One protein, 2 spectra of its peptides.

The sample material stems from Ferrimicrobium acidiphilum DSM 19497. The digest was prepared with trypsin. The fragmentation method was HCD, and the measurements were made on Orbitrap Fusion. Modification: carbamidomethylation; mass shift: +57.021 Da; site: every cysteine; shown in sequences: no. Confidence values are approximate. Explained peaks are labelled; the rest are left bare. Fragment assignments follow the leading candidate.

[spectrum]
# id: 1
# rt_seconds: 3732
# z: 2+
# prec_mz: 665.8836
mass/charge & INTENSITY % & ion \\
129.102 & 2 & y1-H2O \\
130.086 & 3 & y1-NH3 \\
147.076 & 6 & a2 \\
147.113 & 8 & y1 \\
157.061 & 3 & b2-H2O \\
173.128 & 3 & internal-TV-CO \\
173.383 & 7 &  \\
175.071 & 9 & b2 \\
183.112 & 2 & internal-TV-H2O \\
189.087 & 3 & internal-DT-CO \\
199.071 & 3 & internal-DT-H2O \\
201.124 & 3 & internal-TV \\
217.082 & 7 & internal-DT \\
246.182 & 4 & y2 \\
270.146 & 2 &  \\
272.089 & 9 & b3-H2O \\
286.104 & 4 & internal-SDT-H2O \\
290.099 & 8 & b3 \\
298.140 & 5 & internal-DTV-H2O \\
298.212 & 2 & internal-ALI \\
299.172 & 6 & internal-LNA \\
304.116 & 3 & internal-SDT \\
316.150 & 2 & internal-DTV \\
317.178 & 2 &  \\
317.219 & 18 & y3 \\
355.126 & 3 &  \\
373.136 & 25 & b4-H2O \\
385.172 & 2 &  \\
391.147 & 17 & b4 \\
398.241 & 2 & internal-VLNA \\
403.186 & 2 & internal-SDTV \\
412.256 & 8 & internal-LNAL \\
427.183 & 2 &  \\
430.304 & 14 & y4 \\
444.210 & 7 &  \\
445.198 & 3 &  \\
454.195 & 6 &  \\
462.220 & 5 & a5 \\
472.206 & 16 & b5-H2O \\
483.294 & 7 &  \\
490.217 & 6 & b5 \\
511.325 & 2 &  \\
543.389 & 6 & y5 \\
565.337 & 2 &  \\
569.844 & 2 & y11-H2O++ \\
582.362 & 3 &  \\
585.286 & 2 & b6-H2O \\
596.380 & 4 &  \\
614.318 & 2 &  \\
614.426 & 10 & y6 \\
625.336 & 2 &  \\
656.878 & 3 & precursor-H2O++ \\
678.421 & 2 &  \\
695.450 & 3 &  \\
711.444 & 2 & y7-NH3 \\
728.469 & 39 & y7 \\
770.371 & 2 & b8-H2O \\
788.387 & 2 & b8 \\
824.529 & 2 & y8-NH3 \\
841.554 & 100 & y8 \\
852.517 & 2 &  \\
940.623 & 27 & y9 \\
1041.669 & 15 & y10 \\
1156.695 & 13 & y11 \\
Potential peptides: {"SSDTVLNALIAVK": 0.99}

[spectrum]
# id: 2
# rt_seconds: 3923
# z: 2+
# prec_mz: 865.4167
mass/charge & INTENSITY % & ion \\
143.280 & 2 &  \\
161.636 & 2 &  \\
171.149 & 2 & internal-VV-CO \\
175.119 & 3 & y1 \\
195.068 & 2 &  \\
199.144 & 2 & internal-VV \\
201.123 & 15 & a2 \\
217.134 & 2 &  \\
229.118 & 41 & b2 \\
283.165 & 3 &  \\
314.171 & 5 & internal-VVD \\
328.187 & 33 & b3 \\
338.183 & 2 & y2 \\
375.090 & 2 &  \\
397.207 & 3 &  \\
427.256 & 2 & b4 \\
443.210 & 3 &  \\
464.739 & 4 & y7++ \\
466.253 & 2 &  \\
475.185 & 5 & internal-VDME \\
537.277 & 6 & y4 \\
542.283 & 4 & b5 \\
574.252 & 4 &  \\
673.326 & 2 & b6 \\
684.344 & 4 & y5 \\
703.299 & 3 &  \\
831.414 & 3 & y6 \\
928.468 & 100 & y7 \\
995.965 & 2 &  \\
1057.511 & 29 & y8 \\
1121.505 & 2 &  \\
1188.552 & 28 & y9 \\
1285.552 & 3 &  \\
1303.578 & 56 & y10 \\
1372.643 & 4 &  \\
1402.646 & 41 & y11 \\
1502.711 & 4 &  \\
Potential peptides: {"DLVVDMEPFFAQYR": 0.99}

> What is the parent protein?
Fumarate reductase iron-sulfur subunit (sdhB, A0A0D8FTF3).

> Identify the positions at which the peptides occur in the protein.
SSDTVLNALIAVK (45-57), DLVVDMEPFFAQYR (114-127).

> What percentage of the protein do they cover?
Sequence coverage: 27/248 residues, 11%.